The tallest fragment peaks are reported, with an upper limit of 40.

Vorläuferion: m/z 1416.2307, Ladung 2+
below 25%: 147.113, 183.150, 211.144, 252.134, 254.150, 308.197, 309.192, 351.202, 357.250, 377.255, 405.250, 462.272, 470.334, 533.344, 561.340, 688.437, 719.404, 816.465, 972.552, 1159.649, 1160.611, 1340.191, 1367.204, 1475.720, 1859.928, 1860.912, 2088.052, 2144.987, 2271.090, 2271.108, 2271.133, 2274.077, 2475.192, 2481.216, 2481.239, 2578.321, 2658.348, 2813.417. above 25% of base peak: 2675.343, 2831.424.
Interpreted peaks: y1 at 147.11, y3 at 357.25, y4 at 470.33, y6 at 688.44, y10 at 1159.65, y17 at 1859.93, y22 at 2271.13, y24 at 2481.24, y25 at 2578.32, y26 at 2675.34, b3 at 254.15, b4 at 351.20, b6 at 561.34, b11 at 972.55, b25 at 2475.19, y26-NH3 at 2658.35, b23-NH3 at 2274.08, a6 at 533.34, int PL-CO at 183.15, int PL at 211.14, int GPP at 252.13, int PPL at 308.20, int PPPL at 405.25
Peptide candidates:
* VGPPPLPSGGLPGTENSDEARDFALPLK (highly likely)
PTMs: none | Molecular formula: C126H199N33O41 | Monoisotopic mass: 2830.4501 Da | Precursor mass error: -1.2 ppm | Matched intensity: 54% | Bonds covered: 10 of 27 | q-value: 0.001 | Protein: Uncharacterized protein (BRADI_1g25430v3, A0A2K2DL14) | Location: 128-155 | Taxon: Brachypodium distachyon | Neutral mass: 2830.447 Da

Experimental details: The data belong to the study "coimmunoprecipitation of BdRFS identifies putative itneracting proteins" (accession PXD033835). Species: Brachypodium distachyon. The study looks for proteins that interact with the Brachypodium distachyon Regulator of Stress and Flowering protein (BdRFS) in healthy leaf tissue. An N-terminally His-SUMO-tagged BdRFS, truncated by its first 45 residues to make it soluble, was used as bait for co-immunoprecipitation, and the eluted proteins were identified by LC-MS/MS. Sample details: material: leaf; health: healthy; extract: co-immunoprecipitation eluate, in-gel trypsin digest. Protease: trypsin. Measurements were performed with Q Exactive HF as the instrument. Multiply charged fragments may be listed at their singly charged m/z, since the data were charge-deconvoluted.